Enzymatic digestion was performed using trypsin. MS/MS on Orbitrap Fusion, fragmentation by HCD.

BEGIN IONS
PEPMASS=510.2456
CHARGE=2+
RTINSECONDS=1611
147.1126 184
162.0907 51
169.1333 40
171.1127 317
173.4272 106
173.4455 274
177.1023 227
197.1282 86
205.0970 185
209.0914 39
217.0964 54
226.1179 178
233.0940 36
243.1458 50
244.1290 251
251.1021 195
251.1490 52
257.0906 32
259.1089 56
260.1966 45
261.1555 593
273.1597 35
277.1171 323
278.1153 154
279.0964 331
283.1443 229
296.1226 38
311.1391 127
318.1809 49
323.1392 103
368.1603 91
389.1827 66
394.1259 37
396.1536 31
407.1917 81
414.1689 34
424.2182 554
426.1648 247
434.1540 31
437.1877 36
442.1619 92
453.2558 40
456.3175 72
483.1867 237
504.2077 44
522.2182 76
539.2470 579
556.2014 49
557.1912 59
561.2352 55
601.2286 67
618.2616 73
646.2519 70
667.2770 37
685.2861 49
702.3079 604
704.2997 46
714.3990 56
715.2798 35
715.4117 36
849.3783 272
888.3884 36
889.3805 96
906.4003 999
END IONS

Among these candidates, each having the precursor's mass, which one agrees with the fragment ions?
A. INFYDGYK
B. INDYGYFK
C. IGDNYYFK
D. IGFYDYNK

Candidate D, IGFYDYNK. Tally of matched b and y ions: 2 for A, 2 for B, 4 for C and 9 for D.

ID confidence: 0.99
Matched peaks:
mz,ion
906.40,y7
702.31,y5
261.16,y2
539.25,y4
424.22,y3
279.10,int(YD)
171.11,b2
849.38,y6
244.13,y2-NH3
426.16,int(FYD)
483.19,int(GFYD)
283.14,int(FY-CO)
177.10,int(GF-CO)
251.10,int(YD-CO)
205.10,int(GF)
147.11,y1
278.12,int(YN)
311.14,int(FY)
889.38,y7-NH3
442.16,int(YDY)
368.16,int(GFY)
407.19,y3-NH3
522.22,y4-NH3
243.15,y2-H2O
556.20,int(YDYN)
685.29,y5-NH3
318.18,b3
888.39,y7-H2O